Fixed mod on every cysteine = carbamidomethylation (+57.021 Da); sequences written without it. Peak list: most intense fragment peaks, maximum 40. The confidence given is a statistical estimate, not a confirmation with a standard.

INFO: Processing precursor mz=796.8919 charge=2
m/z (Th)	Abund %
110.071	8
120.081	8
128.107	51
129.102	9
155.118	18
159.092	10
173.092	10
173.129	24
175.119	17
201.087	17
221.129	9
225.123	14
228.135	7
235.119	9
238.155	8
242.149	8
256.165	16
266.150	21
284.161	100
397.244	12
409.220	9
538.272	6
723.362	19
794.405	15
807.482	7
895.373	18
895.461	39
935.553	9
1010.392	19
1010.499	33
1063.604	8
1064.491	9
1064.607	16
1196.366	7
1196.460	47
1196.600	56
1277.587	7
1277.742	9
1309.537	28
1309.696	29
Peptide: [+42.0106]-LQIWDTAGQESFR (0.90)
Modifications: acetylation on the N-terminus | Calculated mass: 1591.7631 Da | Precursor error: +3.9 ppm | Share of listed intensity explained: 32% | Bonds covered: 4 of 12 | Residues the ladder does not order: L1-Q2, W4-E10, S11-F12
Identified fragments: 120.081 F immonium, 128.107 a1+, 159.092 W immonium, 175.119 y1+, 256.165 a2+, 266.150 b2-H2O+, 284.161 b2+, 397.244 b3+, 409.220 y3+

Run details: Biological source: Homo sapiens. Experimental condition: clinical group: histologically normal; time: adult; material: adrenal gland; extract: SDS-PAGE gel protein fractionation; method: gel fractionation, LTQ Orbitrap Elite; fraction: 20. The proteins were cleaved with trypsin. Ion dissociation was performed by HCD.